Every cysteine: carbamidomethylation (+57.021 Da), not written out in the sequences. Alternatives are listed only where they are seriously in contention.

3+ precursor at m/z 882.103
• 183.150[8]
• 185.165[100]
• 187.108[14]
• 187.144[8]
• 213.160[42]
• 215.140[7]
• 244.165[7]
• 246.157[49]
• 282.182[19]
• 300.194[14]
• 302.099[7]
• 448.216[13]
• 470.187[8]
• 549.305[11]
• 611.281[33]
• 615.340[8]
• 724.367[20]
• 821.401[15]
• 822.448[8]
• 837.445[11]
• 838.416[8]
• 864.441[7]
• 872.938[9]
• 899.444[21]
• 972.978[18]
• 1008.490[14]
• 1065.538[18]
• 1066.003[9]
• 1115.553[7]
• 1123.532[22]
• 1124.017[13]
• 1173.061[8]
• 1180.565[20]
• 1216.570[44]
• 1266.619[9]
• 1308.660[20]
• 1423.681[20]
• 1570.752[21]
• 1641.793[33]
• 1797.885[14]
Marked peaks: 246.157 is y2 +AR | 448.216 is y4 +SD | 611.281 is y5 +Y | 724.367 is y6 +I | 837.445 is y7 +L | 1065.538 is y9 +NN | 1180.565 is y10 +D | 1308.660 is y11 +K | 1423.681 is y12 +D | 1570.752 is y13 +F | 1641.793 is y14 +A | 821.401 is y14++ | 1797.885 is y16 +GV | 899.444 is y16++ | 972.978 is y17++ +F | 1008.490 is y18++ +A | 1066.003 is y19++ +D | 1123.532 is y20++ +D | 1173.061 is y21++ +V | 1216.570 is y22++ +S | 213.160 is b2 +IV | 300.194 is b3 +S | 282.182 is b3-H2O | 185.165 is a2 | 187.108 is int VS | 302.099 is int DDA
Proposed sequence: IVSVDDAFGVAFDKDNNLIYSDAR
Estimated confidence: 0.99
Other contenders: -
Formula: C117H178N30O40
Cleavages seen: 18 of 23
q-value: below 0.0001
Protein: Ommochrome-binding protein-like (A0A8R2AL74)
Position in protein: 243-266
Protein's organism: Bombyx mori

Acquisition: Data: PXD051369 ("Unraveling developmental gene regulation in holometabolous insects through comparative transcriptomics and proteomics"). In terms of species, the sample is from Bombyx mori. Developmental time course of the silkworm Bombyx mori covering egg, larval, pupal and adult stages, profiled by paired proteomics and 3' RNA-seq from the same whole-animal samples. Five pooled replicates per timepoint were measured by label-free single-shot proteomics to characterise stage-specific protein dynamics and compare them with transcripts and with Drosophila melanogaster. Protein digestion was performed with trypsin. Data were collected with HCD fragmentation on Orbitrap Exploris 480.